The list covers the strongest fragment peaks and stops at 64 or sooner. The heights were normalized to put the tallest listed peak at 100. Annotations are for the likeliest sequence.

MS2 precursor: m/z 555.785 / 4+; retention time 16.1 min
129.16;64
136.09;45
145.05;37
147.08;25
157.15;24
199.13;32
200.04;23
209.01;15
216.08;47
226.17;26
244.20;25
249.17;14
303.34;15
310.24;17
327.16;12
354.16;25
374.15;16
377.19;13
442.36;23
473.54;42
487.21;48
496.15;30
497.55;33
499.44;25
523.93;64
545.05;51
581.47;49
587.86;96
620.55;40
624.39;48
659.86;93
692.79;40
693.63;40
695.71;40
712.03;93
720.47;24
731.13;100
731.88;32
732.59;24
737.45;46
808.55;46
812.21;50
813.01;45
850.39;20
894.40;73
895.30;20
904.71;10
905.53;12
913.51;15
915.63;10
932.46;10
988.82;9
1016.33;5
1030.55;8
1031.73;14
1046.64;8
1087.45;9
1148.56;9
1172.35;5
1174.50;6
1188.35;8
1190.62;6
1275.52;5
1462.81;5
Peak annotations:
y1+ +K	147.08
y2+ +R	303.34
y3+ +A	374.15
y4+ +L	487.21
y5+ +H	624.39
y6+ +L	737.45
y7+ +A	808.55
y8++ +H	473.54
y9+ +T	1046.64
y9++	523.93
y10++ +D	581.47
y12++ +LD	695.71
y13++ +A	731.13
y14++ +Y	812.21
y17++ +TDH	988.82
y17+++	659.86
y18+++ +V	692.79
y19+++ +G	712.03
b2+ +SG	145.05
b11+	1174.50
b11++	587.86
b12+ +T	1275.52
y1-H2O+	129.16
y6-NH3+	720.47
b3-H2O+	226.17
b4-H2O+	327.16
a3+	216.08
b3+ or y4++	244.20
imm. Y	136.09
Best match: SGVTDHYALDDTHALHLARK (firm, 99%)
Modified residues: none
Intensity explained: 62%
Measured neutral mass: 2219.111 Da

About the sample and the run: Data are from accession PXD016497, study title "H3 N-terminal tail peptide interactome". Organism(s): Xenopus laevis. Sample details: material: egg extract; extract: biotinylated H3.3 N-terminal tail peptide pull-down, streptavidin beads. The enzyme used for digestion was trypsin. Which instrument and fragmentation? Orbitrap Fusion and HCD. Fragment masses are of low resolution, good to about 0.5 m/z.